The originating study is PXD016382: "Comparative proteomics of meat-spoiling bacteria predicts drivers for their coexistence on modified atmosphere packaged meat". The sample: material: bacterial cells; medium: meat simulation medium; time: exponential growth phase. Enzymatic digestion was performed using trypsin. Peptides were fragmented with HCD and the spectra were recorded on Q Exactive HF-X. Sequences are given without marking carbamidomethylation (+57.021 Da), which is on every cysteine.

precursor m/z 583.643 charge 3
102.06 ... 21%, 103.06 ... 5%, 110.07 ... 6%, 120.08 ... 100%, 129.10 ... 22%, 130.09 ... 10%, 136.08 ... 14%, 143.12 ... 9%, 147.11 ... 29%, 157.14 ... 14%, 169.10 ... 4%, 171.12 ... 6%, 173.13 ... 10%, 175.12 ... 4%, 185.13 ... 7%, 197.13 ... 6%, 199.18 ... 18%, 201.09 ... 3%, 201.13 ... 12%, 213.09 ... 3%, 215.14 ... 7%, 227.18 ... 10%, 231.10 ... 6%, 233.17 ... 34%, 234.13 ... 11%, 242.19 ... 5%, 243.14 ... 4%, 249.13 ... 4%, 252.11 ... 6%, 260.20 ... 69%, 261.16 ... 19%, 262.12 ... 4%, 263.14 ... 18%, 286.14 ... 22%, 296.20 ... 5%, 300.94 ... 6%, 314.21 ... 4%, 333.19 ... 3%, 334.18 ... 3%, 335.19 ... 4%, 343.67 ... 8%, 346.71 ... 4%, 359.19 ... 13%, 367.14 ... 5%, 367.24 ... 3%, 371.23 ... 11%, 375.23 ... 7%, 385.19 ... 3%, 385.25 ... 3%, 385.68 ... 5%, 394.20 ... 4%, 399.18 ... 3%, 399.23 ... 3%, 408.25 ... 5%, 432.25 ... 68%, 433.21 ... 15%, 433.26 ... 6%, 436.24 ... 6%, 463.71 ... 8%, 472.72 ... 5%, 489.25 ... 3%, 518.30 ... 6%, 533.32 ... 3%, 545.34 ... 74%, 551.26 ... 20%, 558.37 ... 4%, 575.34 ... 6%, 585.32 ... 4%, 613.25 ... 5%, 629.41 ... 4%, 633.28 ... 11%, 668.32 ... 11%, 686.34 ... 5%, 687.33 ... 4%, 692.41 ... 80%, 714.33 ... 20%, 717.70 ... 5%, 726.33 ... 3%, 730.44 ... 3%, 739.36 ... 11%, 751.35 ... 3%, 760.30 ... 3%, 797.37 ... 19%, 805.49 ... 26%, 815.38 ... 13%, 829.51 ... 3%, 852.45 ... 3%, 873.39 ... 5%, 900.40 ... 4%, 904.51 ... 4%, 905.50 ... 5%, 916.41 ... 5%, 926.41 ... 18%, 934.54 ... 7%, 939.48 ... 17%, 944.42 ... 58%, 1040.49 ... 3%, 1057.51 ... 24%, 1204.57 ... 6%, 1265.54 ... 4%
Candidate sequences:
* ALNHDYTELFIGDIK	0.99
Modifications: none
Theoretical neutral mass: 1747.8781 Da
Backbone bonds with an ion: 12 of 14
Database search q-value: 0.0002
Neutral mass: 1747.907 Da
Order taken from the database: A1-L2, N3-H4
Identified fragments:
E immonium 102.06
H immonium 110.07
F immonium 120.08
y1-H2O 129.10
y1-NH3 130.09
Y immonium 136.08
internal-IG-CO 143.12
y1 147.11
a2 157.14
internal-IG 171.12
b2 185.13
internal-TE-H2O 213.09
internal-EL-CO 215.14
internal-TE 231.10
internal-LF-CO 233.17
y2-H2O 242.19
internal-EL 243.14
internal-NH 252.11
y2 260.20
internal-LF 261.16
internal-IGD 286.14
y6²⁺ 346.71
internal-NHD 367.14
y3 375.23
internal-IGDI 399.23
y4 432.25
internal-FIGD 433.21
b4 436.24
b8-H2O²⁺ 463.71
b8²⁺ 472.72
y5 545.34
b5 551.26
a6 686.34
y6 692.41
b6 714.33
b7-H2O 797.37
y7 805.49
b7 815.38
b8-H2O 926.41
y8 934.54
b8 944.42
b9 1057.51
b10 1204.57